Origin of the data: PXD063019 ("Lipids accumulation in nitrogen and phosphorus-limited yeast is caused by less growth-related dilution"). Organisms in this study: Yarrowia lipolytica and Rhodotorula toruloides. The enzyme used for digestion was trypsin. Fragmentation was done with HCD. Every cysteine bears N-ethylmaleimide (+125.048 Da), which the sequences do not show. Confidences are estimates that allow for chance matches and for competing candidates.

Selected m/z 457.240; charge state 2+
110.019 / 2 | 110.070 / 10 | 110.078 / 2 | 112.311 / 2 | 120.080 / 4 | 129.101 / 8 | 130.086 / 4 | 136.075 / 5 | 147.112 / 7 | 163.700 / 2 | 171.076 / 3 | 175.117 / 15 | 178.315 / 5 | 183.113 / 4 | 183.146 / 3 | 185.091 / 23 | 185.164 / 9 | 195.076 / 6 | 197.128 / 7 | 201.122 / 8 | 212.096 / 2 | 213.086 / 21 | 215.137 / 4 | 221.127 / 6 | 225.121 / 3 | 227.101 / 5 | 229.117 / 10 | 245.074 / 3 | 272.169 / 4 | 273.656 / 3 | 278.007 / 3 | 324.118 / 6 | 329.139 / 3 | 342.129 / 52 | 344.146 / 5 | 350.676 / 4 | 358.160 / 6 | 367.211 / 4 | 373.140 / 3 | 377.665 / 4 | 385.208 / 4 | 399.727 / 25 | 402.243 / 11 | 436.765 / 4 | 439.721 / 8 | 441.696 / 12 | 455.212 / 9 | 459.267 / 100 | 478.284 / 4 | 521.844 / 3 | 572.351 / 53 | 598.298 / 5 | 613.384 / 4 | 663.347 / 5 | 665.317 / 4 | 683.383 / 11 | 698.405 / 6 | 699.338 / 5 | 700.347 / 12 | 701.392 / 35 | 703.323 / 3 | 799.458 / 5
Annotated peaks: 175.117: y1+; 402.243: y4+; 459.267: y5+; 572.351: y6+; 701.392: y7+; 399.727: y8++; 213.086: b2+; 342.129: b3+; 455.212: b4+; 683.383: y7-H2O+; 195.076: b2-H2O+; 324.118: b3-H2O+; 185.091: a2+; 227.101: internal-PE
Best hit: DPELGGGLR
Chance of being right: 0.99
Theoretical neutral mass: 912.4665 Da
Bond coverage: 6 of 8
Precursor neutral mass: 912.465 Da